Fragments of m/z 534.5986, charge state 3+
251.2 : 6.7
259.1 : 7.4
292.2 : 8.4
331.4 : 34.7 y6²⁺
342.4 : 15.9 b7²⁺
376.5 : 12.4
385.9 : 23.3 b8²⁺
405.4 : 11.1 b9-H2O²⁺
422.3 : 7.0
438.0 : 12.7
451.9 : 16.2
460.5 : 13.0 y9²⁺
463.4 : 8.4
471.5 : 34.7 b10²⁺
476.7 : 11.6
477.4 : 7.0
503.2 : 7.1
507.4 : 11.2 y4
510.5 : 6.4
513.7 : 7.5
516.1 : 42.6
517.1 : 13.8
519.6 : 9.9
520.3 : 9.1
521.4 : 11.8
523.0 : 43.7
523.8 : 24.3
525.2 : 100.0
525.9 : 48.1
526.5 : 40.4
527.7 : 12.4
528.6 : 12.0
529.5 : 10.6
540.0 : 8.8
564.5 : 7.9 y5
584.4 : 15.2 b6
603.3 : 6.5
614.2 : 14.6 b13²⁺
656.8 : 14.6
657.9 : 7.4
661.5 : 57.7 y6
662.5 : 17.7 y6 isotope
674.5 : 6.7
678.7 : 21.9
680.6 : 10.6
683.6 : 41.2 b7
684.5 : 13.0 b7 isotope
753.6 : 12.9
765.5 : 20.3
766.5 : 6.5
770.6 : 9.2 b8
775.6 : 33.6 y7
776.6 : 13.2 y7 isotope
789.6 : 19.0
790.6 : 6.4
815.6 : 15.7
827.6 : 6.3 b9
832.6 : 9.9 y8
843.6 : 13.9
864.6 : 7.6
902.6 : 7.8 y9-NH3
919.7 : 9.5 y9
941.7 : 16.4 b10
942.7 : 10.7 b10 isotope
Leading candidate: RGDVVGVSGNPGMSNR
Est. probability: 99%
Other candidates: -
Elemental formula: C63H108N24O23S; Precursor error: -0.0 ppm; Matched intensity: 39%; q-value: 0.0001; Neutral mass: 1600.774 Da; Order not fixed by the main ion series: R1-G6, S14-R16

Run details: This one is from Selaginella moellendorffii. Recorded for this sample: run type: fraction series; material: green tissue; extract: native protein extract, size exclusion chromatography; fraction: SEC fraction 20. Cleaved with trypsin. Data acquired on Orbitrap Fusion Lumos. Low-resolution MS/MS; allow 0.5 m/z on fragment masses.